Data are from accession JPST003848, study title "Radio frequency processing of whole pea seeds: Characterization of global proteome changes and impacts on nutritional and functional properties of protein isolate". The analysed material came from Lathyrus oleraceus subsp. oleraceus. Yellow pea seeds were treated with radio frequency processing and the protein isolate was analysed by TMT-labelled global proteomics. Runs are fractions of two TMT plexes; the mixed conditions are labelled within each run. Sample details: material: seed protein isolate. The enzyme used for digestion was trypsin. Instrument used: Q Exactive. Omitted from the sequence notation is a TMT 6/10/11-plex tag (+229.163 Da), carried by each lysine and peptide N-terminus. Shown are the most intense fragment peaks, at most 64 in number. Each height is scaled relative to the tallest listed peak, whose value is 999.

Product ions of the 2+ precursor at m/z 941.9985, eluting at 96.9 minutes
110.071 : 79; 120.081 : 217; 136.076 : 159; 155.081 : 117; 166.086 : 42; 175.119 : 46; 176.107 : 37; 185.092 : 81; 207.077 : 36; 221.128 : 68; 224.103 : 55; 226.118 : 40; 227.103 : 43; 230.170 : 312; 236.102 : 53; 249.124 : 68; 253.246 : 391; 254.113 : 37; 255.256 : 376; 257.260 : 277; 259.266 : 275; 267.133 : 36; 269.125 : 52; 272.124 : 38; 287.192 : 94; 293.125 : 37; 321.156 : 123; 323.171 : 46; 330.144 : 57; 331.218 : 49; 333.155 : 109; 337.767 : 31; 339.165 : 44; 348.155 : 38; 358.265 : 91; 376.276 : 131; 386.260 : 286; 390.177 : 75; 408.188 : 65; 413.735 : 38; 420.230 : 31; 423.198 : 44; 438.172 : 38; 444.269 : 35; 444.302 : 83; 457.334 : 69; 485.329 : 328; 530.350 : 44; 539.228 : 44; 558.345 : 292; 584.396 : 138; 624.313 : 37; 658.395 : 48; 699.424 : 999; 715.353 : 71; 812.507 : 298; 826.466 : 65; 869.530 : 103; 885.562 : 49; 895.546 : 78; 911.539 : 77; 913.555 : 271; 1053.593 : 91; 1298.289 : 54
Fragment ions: immonium F 120.081, y1 166.086, tag ion 230.170, y2-18 249.124, int. PSS-18 254.113, y2 267.133, int. PSS 272.124, b1 287.192, int. PGPS 339.165, a2 358.265, b2 386.260, a3 457.334, b3 485.329, b4 584.396, b5 699.424, b6 812.507, a7 885.562, b7-18 895.546, b7 913.555
First choice: GVVVDLTPGPSSMFTF
Posterior probability: 0.99
Chemical formula: C84[13C]4H136N17[15N]O25S; Precursor error: +4.0 ppm; Share of listed intensity explained: 46%; Protein: Enoyl reductase (ER) domain-containing protein (KIW84_074707, A0A9D5A093); Neutral mass: 1881.982 Da